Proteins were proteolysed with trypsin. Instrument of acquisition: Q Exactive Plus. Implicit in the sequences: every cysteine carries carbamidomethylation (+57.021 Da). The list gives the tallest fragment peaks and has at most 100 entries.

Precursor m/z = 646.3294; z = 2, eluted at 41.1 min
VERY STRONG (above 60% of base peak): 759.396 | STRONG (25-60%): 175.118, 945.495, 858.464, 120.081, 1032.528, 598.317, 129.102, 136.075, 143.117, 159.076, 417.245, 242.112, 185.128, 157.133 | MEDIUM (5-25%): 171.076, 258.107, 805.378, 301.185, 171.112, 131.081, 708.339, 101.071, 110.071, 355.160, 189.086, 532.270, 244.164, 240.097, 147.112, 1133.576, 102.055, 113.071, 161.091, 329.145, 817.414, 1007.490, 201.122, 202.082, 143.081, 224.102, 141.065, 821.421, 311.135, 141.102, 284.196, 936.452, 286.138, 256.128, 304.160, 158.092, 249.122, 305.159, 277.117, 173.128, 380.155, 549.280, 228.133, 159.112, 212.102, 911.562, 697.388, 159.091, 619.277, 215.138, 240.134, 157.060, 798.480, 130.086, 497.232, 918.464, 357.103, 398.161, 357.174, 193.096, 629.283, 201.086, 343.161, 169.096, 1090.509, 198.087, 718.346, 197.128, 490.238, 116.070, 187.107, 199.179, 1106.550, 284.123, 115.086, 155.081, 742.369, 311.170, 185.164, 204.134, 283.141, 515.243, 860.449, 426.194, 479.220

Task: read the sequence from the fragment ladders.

Neutral precursor mass: 1290.644 Da, from m/z 646.3294 at charge 2+.

y ions in order from the C-terminus, measured from water plus a proton (19.018):
y1 175.118: +156.100 = R
y2 304.160: +129.042 = E
y3 417.245: +113.085 = L/I
y4 532.270: +115.025 = D
y6 759.396: +227.126 = maybe A + R, or L/I + N, or Q + V; order not shown
y7 858.464: +99.068 = V
y8 945.495: +87.031 = S
y9 1032.528: +87.033 = S
y10 1133.576: +101.048 = T
End of the y ladder to MH+: 158.08 = maybe A + S, or G + T; order not shown

These singly charged ions give only part of the sequence: <158.08>TSSV<227.126>DLER. Leu and Ile weigh the same, so both are written L.

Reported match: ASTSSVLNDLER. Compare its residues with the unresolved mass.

158.08: AS, 158.069 by calculation
227.126: LN, 227.127 by calculation
Total: 1290.642 Da calculated, 1290.644 Da from the precursor.

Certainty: 0.99
Ion assignments:
102.055	E immonium
131.081	a2
141.065	b2-H2O
158.092	y1-NH3
159.076	b2
175.118	y1
242.112	b3-H2O
304.160	y2
329.145	b4-H2O
343.161	LND internal
417.245	y3
515.243	b6-H2O
532.270	y4
629.283	y5-NH3
742.369	b8-H2O
759.396	y6
858.464	y7
945.495	y8
1032.528	y9
1133.576	y10
Probably mixed in: SNGDISVEWER, 2+, precursor 646.30. Ions: b2 202.082, y3 490.238, y4 619.277, y5 718.346, y6 805.378, y7 918.464, y9 1090.509